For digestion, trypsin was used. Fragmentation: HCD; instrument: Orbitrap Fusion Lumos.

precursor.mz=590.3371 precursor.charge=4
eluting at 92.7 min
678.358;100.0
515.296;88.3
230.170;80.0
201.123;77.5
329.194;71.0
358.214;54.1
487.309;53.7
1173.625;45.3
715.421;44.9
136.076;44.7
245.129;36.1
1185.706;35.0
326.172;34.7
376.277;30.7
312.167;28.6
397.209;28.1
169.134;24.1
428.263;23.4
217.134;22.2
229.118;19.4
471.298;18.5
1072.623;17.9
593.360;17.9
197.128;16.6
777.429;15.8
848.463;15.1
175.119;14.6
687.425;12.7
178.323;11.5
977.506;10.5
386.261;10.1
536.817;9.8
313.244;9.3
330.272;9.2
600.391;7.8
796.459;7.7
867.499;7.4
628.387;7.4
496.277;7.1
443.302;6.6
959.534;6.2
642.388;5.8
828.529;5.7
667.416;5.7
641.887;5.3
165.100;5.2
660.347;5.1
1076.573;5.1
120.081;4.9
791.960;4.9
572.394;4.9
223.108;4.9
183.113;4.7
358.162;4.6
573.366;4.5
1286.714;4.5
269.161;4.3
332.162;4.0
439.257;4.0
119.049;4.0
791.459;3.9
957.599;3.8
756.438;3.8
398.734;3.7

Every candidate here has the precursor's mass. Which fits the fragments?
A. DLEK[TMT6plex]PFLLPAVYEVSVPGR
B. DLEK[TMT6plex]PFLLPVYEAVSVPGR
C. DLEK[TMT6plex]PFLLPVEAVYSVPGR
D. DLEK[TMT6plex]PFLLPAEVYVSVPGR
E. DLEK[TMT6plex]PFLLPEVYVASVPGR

(C)

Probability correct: 99%
Peaks accounted for: imm(F) 120.081, imm(Y) 136.076, y3(2+) 165.100, PV-CO internal 169.134, y1 175.119, PV internal 197.128, a2 201.123, PF-CO internal 217.134, b2 229.118, cleaved tag 230.170, PF internal 245.129, y3-NH3 312.167, PVE internal 326.172, y3 329.194, b3 358.162, b4(2+) 358.214, PVEA internal 397.209, y4 428.263, LPVE internal 439.257, PFLL internal 471.298, EK[TMT6plex] internal 487.309, PVEAV internal 496.277, y5 515.296, b7(2+) 536.817, b8(2+) 593.360, LEK[TMT6plex] internal 600.391, b9(2+) 641.887, b9(2+) iso1 642.388, y6-H2O 660.347, PFLLPV internal 667.416, y6 678.358, a4 687.425, b4 715.421, y7 777.429, b12(2+) 791.459, b12(2+) iso1 791.960, y8 848.463, b6 959.534, y9 977.506, b7 1072.623, y10 1076.573, y11 1173.625, b8 1185.706, y12 1286.714